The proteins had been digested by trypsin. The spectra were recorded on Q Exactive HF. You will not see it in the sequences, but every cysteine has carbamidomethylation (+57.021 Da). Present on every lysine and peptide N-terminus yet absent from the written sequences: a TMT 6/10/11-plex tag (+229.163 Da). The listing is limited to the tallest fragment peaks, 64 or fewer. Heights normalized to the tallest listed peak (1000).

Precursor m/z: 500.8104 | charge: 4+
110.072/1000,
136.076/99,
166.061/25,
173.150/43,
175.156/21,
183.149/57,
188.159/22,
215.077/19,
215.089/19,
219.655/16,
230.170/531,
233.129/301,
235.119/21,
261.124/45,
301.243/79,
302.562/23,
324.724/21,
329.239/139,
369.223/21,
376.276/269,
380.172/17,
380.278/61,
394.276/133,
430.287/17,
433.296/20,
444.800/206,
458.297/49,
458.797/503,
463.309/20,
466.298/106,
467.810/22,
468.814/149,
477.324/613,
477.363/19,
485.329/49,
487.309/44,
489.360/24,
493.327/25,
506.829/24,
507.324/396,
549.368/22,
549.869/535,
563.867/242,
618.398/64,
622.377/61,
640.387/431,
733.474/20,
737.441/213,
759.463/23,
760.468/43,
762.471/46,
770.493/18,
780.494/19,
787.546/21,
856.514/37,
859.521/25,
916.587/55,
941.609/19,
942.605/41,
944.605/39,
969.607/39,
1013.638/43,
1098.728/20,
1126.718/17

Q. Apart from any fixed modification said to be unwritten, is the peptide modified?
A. No modification to report.

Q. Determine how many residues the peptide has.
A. The peptide is 11 residues long.

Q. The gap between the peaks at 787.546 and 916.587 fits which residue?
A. With a residue mass of 129.043, glutamate (E) matches the gap of 129.041.

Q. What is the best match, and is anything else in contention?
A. {"VTKEPIHPYTK": "99%"}

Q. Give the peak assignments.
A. 376.276 y1 +K, 477.324 y2 +T, 640.387 y3 +Y, 737.441 y4 +P, 369.223 y4^2+, 329.239 b1 +V, 430.287 b2 +T, 787.546 b3 +K, 394.276 b3^2+, 916.587 b4 +E, 458.797 b4^2+, 1013.638 b5 +P, 507.324 b5^2+, 1126.718 b6 +I, 563.867 b6^2+, 622.377 y3-H2O, 301.243 a1, 1098.728 a6, 233.129 int PY-CO, 235.119 int HP, 261.124 int PY, 487.309 int KE, 110.072 imm(H), 136.076 imm(Y), 230.170 tag ion

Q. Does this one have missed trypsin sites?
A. 1 in total, after K3.

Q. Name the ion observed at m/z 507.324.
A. The identity of the m/z 507.324 peak is b5^2+: the first 5 residues (VTKEP), charge 2+.